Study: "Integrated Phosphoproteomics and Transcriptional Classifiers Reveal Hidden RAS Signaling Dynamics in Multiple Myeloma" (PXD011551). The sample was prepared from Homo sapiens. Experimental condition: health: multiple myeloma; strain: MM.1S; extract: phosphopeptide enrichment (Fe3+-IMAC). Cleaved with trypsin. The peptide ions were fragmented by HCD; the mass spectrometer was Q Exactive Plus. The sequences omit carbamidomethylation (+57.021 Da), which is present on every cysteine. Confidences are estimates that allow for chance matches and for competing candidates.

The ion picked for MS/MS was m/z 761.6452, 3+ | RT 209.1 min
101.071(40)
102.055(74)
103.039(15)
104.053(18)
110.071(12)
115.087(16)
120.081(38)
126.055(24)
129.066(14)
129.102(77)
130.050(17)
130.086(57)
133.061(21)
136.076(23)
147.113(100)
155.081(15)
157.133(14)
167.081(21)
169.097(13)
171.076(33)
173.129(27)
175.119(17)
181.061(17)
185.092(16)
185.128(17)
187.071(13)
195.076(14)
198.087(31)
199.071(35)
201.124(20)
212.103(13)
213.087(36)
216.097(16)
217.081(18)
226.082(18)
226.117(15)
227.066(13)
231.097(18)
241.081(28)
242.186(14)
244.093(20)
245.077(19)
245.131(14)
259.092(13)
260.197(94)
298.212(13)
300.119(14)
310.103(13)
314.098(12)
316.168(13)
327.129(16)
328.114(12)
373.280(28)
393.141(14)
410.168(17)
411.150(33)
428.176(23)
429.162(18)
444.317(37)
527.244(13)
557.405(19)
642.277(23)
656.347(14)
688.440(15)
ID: QSETVDQNS[Phospho]DS[Phospho]DEMLAILK, weak or QSET[Phospho]VDQNSDS[Phospho]DEMLAILK, very weak or QSET[Phospho]VDQNS[Phospho]DSDEMLAILK, very weak
Protein match: Transcriptional regulator ATRX (ATRX, P46100) | Species: Homo sapiens | Precursor neutral mass: 2281.914 Da
Peak labels for the first candidate: 101.071 is a1 | 102.055 is imm E | 104.053 is imm M | 129.102 is y1-H2O | 130.086 is y1-NH3 | 147.113 is y1 | 198.087 is b2-H2O | 199.071 is b2-NH3 | 216.097 is b2 | 242.186 is y2-H2O | 260.197 is y2 | 298.212 is int. LAI | 316.168 is int. MLA | 327.129 is b3-H2O | 328.114 is b3-NH3 | 373.280 is y3 | 428.176 is b4-H2O | 429.162 is b4-NH3 | 444.317 is y4 | 527.244 is b5-H2O | 557.405 is y5 | 642.277 is b6-H2O | 688.440 is y6